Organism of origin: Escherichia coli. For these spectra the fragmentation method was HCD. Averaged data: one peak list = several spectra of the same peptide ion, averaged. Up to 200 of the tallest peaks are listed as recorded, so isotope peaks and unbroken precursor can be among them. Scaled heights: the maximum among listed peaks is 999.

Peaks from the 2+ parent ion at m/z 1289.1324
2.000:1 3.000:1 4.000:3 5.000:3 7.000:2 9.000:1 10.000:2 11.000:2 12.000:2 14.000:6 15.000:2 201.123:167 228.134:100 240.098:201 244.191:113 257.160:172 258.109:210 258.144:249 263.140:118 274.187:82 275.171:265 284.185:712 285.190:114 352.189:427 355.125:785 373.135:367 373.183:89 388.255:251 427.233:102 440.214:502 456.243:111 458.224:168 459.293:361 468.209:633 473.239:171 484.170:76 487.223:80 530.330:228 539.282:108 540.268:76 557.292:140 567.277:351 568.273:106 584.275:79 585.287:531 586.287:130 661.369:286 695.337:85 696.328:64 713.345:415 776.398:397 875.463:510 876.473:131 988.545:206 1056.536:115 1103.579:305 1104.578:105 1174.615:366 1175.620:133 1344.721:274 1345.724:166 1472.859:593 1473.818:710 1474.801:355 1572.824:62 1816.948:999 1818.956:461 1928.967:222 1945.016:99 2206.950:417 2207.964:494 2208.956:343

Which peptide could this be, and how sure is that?
EQDLM(+15.99)QPFVEGLADIVDMAAIQK (confidence 0.99)

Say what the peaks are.
| m/z | ion |
|---|---|
| 240.098 | b2-H2O+ |
| 257.160 | y2-H2O+ |
| 258.109 | b2+ |
| 258.144 | y2-NH3+ |
| 275.171 | y2+ |
| 355.125 | b3-H2O+ |
| 373.135 | b3+ |
| 373.183 | int(QPF) |
| 388.255 | y3+ |
| 459.293 | y4+ |
| 468.209 | b4-H2O+ |
| 473.239 | int(PFVE) |
| 530.330 | y5+ |
| 661.369 | y6+ |
| 776.398 | y7+ |
| 875.463 | y8+ |
| 876.473 | y8+ isotope |
| 988.545 | y9+ |
| 1103.579 | y10+ |
| 1104.578 | y10+ isotope |
| 1174.615 | y11+ |
| 1175.620 | y11+ isotope |
| 1344.721 | y13+ |
| 1345.724 | y13+ isotope |
| 1572.824 | y15+ |
| 1816.948 | y17+ |
| 1945.016 | y18+ |

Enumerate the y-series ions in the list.
y2, y3, y4, y5, y6, y7, y8, y9, y10, y11, y13, y15, y17 and y18.

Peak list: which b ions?
b2 and b3.

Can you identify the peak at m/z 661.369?
m/z: 661.369 | Ion: y6+ | Description: the last 6 residues (MAAIQK), charge 1+